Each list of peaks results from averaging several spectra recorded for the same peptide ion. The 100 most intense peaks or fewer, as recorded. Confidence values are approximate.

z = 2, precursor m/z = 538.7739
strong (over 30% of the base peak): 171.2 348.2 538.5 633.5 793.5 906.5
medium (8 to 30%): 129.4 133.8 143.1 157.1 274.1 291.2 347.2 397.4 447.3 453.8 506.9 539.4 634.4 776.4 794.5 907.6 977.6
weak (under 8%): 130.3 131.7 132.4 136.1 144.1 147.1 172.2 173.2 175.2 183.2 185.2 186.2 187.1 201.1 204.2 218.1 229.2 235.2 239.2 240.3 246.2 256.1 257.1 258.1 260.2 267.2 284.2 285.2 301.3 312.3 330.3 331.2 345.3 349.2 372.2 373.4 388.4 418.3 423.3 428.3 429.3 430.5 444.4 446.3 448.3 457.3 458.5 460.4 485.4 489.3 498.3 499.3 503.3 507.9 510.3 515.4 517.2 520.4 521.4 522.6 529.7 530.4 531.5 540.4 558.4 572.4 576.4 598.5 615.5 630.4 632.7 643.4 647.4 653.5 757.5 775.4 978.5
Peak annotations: [(793.5, "y8"), (633.5, "y7"), (906.5, "y9"), (171.2, "b2"), (348.2, "y4"), (143.1, "a2"), (794.5, "y8 13C"), (447.3, "y5"), (977.6, "y10"), (397.4, "y8++"), (634.4, "y7 13C"), (453.8, "y9++"), (274.1, "y3-NH3"), (907.6, "y9 13C"), (291.2, "y3"), (776.4, "y8-NH3"), (147.1, "y1"), (576.4, "y6"), (204.2, "y2"), (775.4, "y8-H2O"), (284.2, "b3"), (978.5, "y10 13C"), (330.3, "y4-H2O"), (448.3, "y5 13C"), (630.4, "b6"), (615.5, "y7-H2O"), (444.4, "b4"), (558.4, "y6-H2O")]
Interpretation: VAIC[Carbamidomethyl]GEVGSGK, probability 99%
PTMs: carbamidomethylation on C4
Chemical formula: C44H77N13O16S
Calculated mass: 1075.5332 Da
Share of listed intensity explained: 60%
Stretches of unproven order: none

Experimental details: The specimen is from Zea mays. How were the ions fragmented? By HCD. Fragment m/z values are accurate only to about 0.5.